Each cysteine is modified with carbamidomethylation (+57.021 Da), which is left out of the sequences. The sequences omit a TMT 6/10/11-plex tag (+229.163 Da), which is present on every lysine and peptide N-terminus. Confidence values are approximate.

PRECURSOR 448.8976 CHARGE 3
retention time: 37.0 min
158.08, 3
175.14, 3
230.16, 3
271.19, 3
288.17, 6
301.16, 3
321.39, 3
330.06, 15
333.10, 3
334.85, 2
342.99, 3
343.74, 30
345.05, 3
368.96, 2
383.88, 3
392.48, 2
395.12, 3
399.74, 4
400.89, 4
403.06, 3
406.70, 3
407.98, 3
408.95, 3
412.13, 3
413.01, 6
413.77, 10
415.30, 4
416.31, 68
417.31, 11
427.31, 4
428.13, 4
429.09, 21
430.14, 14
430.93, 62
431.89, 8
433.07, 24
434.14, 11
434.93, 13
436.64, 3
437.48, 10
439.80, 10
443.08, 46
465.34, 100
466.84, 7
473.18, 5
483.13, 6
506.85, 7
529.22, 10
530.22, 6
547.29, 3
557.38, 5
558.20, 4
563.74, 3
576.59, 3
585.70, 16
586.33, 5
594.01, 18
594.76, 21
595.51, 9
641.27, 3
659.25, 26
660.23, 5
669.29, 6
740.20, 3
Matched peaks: [(175.14, "y1"), (333.10, "y3"), (659.25, "y6"), (330.06, "y6(2+)"), (465.34, "y9(2+)"), (301.16, "b1"), (416.31, "b2"), (473.18, "b3"), (343.74, "b5(2+)"), (585.70, "b10(2+)"), (429.09, "y4-H2O"), (443.08, "parent-H2O(3+)"), (417.31, "b2+i"), (660.23, "y6+i")]
Proposed sequence: ADGGRPDNTGR - very strong, 99%
PTMs: only the fixed ones
Mass error: -2.6 ppm
Share of listed intensity explained: 49%
Bonds covered: 6 of 10
Source protein: Alanine--tRNA ligase, cytoplasmic (Aars1, P50475)
Residues: 310-320
Taxon: Rattus norvegicus
Observed mass: 1343.671 Da
Termini: one end was not made by the enzyme
Stretches of unproven order: G4-R5, P6-N8, T9-G10

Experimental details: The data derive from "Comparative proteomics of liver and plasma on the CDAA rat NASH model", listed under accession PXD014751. The material is from Rattus norvegicus. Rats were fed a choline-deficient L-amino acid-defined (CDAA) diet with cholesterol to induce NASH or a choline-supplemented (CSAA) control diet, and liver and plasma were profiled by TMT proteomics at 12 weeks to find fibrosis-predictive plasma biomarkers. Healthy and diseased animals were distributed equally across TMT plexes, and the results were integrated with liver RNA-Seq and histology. Liver homogenised, or plasma depleted of six abundant proteins; SDS denaturation, TCEP/iodoacetamide, acetone precipitation, trypsin/LysC digest, TMT labelling, high-pH reversed-phase fractionation into 8 fractions; nanoLC C18 75 cm, Orbitrap Fusion Lumos SPS-MS3. Experimental condition: strain: Han Wistar (RjHan:WI); time: 12 weeks on diet; diet: CDAA and CSAA animals mixed in one TMT plex. Enzyme: trypsin. Fragmentation: CID; instrument: Orbitrap Fusion Lumos. Fragments were measured at unit resolution, so match them within 0.5 m/z.